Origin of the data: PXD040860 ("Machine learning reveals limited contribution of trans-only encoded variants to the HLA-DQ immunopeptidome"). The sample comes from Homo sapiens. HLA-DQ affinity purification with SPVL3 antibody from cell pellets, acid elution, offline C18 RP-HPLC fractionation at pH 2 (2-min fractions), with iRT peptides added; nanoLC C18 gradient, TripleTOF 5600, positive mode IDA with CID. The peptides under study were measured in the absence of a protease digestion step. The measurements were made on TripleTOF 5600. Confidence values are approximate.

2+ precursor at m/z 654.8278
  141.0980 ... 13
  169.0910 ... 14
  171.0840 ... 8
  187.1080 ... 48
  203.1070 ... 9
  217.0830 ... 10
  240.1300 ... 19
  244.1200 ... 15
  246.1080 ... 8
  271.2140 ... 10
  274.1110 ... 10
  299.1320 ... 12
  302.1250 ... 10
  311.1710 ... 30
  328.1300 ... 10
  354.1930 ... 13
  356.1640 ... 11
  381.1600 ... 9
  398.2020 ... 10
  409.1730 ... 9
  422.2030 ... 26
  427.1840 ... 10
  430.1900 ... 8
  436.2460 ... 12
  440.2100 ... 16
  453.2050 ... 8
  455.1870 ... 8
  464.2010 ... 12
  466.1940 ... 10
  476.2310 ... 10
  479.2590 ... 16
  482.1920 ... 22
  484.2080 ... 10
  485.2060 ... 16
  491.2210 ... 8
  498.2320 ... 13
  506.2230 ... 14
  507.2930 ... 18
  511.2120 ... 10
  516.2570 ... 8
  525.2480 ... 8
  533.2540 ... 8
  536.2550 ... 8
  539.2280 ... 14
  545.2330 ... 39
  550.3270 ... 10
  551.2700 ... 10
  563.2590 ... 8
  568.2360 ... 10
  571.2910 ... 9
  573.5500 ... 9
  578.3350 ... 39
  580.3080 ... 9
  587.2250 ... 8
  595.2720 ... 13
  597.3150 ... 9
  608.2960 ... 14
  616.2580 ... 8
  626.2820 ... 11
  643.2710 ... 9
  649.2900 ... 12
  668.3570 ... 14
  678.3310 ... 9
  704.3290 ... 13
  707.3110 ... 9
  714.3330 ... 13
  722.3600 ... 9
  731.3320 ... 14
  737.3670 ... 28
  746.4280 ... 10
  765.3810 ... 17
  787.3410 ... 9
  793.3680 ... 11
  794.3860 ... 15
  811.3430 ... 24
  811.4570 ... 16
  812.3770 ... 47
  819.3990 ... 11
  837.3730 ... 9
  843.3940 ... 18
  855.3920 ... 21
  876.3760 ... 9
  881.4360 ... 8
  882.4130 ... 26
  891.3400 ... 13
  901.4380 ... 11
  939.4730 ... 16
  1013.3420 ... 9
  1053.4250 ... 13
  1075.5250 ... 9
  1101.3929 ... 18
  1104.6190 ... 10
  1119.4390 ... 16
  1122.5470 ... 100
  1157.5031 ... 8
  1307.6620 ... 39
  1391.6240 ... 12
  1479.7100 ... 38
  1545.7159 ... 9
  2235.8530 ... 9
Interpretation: APVPAAAPASSSDPA [high, 99%]
Modifications: none
Elemental formula: C56H89N15O21
Bond coverage: 7 of 14
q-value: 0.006
Organism: Homo sapiens
Precursor neutral mass: 1307.641 Da
Peaks accounted for: {"y2+": 187.1080, "y3+": 302.1250, "y8+": 731.3320, "b2+": 169.0910, "b5+": 436.2460, "b6+": 507.2930, "b7+": 578.3350, "b9+": 746.4280, "b13+": 1122.5470, "y6-H2O+": 545.2330, "y7-H2O+": 616.2580, "y10-H2O+": 855.3920, "a2+": 141.0980, "a7+": 550.3270, "internal PAA": 240.1300, "internal ASS": 246.1080, "internal PAAA": 311.1710, "internal PASSS": 430.1900, "internal PAAAPA": 479.2590}